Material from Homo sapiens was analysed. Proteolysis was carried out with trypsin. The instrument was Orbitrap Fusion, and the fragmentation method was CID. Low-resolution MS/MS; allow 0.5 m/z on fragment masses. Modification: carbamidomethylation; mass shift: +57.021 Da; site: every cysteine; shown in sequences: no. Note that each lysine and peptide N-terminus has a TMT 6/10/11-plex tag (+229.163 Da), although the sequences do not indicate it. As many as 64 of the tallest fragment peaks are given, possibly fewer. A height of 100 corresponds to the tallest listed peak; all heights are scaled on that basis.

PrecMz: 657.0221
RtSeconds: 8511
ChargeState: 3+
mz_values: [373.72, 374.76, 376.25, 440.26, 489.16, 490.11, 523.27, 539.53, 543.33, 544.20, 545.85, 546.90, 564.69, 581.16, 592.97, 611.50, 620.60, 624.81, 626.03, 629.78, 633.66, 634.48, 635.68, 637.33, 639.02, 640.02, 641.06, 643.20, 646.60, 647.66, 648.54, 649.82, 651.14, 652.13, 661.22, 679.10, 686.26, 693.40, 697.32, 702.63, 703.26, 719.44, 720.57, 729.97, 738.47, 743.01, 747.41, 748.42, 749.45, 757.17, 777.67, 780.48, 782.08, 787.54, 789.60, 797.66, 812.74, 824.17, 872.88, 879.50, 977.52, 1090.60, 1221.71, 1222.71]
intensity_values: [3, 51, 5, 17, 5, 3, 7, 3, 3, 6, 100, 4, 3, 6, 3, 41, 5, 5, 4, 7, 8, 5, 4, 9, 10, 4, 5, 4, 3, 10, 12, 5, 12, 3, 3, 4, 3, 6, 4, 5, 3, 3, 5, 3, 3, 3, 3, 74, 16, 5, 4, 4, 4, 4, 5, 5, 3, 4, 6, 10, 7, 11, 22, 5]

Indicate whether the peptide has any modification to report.
Yes: oxidation on M12.

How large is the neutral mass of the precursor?
Take the m/z, subtract 1.00728, multiply what remains by 3, and you get 1968.044 Da.

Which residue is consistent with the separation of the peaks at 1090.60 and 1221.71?
The separation is 131.11, consistent with methionine (M) at residue mass 131.04.

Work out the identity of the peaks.
545.85 (b8 2+), 748.42 (y4), 374.76 (y4 2+), 611.50 (b9 2+), 1221.71 (b9), 440.26 (y5 2+), 749.45 (y4 iso1), 1090.60 (b8), 879.50 (y5), 977.52 (b7), 523.27 (y2), 1222.71 (b9 iso1), 376.25 (y1)

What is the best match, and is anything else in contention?
VGGCFLNLMPQM(ox)K
Certainty: 99%
Next best: none